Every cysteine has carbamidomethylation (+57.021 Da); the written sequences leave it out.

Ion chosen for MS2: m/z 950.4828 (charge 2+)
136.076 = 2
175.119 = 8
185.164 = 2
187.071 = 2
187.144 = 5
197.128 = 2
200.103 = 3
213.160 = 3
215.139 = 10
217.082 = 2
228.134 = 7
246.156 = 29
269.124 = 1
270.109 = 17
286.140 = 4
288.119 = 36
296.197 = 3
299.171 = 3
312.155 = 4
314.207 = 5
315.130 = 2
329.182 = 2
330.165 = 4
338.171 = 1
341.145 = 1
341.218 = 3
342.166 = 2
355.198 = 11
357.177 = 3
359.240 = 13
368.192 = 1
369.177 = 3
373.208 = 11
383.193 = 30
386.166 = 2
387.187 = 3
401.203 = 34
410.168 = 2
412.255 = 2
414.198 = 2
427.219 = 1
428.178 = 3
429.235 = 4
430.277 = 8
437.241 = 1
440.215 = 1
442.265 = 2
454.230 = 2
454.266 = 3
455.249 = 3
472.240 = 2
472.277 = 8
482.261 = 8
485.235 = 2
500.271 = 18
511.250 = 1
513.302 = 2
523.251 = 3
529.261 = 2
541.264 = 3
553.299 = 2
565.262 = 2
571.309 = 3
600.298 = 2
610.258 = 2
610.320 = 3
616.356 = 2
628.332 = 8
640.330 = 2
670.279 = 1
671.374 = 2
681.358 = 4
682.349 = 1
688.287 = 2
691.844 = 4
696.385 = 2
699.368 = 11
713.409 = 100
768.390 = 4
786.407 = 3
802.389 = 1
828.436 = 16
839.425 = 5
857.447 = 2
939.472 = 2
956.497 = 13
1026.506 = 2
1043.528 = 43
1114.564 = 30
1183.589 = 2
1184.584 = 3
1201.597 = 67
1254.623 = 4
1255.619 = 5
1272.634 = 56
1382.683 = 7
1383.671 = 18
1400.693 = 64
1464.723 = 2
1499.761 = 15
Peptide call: ADTLVQASASQDPWAIAR
Posterior probability: 99%
Lower-ranked matches: none
Monoisotopic mass: 1898.9486 Da; Mass error: +1.3 ppm; Bond coverage: 16 of 17; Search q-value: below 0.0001; Protein match: ABC transporter (frcB, Q0K137); Stretches of unproven order: A1-D2
Assignments:
175.12,y1
185.16,internal LV-CO
187.07,b2
187.14,internal TL-CO
197.13,internal TL-H2O
200.10,internal QA
213.16,internal LV
215.14,internal TL
217.08,internal DT
228.13,internal VQ
246.16,y2
270.11,b3-H2O
288.12,b3
296.20,internal TLV-H2O
299.17,internal VQA
312.16,internal DTL-H2O
314.21,internal TLV
330.17,internal DTL
341.15,internal QDP
341.22,internal LVQ
359.24,y3
373.21,a4
383.19,b4-H2O
401.20,b4
412.26,internal LVQA
428.18,internal SQDP
429.24,internal DTLV
430.28,y4
442.27,internal TLVQ
472.28,a5
482.26,b5-H2O
500.27,b5
610.32,b6-H2O
616.36,y5
628.33,b6
671.37,a7
681.36,b7-H2O
691.84,y13-H2O^2
696.39,y6-NH3
699.37,b7
713.41,y6
768.39,b8-H2O
786.41,b8
828.44,y7
839.43,b9-H2O
939.47,y8-NH3
956.50,y8
1026.51,y9-NH3
1043.53,y9
1114.56,y10
1183.59,y11-H2O
1184.58,y11-H2O M+1
1201.60,y11
1254.62,y12-H2O
1255.62,y12-H2O M+1
1272.63,y12
1382.68,y13-H2O
1383.67,y13-NH3
1400.69,y13
1499.76,y14

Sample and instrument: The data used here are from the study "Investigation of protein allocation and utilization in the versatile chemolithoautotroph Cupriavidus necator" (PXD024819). Origin (species): Cupriavidus necator H16. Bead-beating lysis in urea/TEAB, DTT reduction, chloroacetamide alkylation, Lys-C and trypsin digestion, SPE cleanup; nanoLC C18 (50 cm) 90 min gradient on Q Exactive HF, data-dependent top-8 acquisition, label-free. Conditions of this sample: strain: H16 (DSM 428); genome: GCA_000009285.2; material: whole cells; setting: chemostat steady state; medium: minimal medium, ammonium limitation (fructose carbon source); dilution rate: 0.25 per hour. The protease here was trypsin. Tandem mass spectra were obtained on Q Exactive HF by means of HCD fragmentation.